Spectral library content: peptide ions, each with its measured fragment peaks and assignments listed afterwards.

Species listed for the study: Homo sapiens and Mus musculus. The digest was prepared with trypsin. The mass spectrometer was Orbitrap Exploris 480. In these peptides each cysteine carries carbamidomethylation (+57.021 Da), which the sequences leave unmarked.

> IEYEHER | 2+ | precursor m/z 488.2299
pk 129.102 64
pk 130.086 17
pk 136.075 30 <imm. Y>
pk 147.112 21
pk 158.092 11 <y1-17>
pk 167.093 7
pk 175.119 53 <y1>
pk 187.144 43
pk 195.087 13
pk 197.128 4
pk 209.103 5
pk 215.139 62 <a2>
pk 221.114 14
pk 240.134 9
pk 243.133 30 <b2>
pk 258.142 9
pk 265.118 13
pk 266.124 5
pk 267.108 8 <int EH>
pk 292.140 6
pk 304.161 13 <y2>
pk 349.161 3
pk 358.162 3 <y5-18^2>
pk 367.167 14 <y5^2>
pk 372.201 4
pk 374.168 3
pk 374.239 3
pk 380.713 7
pk 422.208 6
pk 422.681 21 <y6-18^2>
pk 424.194 9 <y3-17>
pk 430.171 6 <int YEH>
pk 441.220 40 <y3>
pk 471.220 9
pk 499.745 6
pk 503.285 4
pk 517.273 5
pk 521.269 3
pk 541.204 3
pk 552.252 4 <y4-18>
pk 553.236 3 <y4-17>
pk 559.213 3 <int EYEH>
pk 570.263 31 <y4>
pk 614.316 5
pk 618.343 4
pk 630.357 4
pk 632.324 9
pk 646.332 5
pk 649.328 6
pk 661.349 3
pk 675.358 4
pk 703.351 8
pk 706.347 21
pk 716.299 8 <y5-17>
pk 720.377 3
pk 733.325 100 <y5>
pk 760.418 19
pk 803.416 6
pk 804.396 3
pk 827.328 2
pk 831.410 6
pk 832.392 2
pk 844.350 12 <y6-18>
pk 846.336 2
pk 862.366 64 <y6>
pk 900.422 2
pk 901.430 3
pk 980.461 1
pk 997.481 4
pk 998.483 5
Certainty: 99%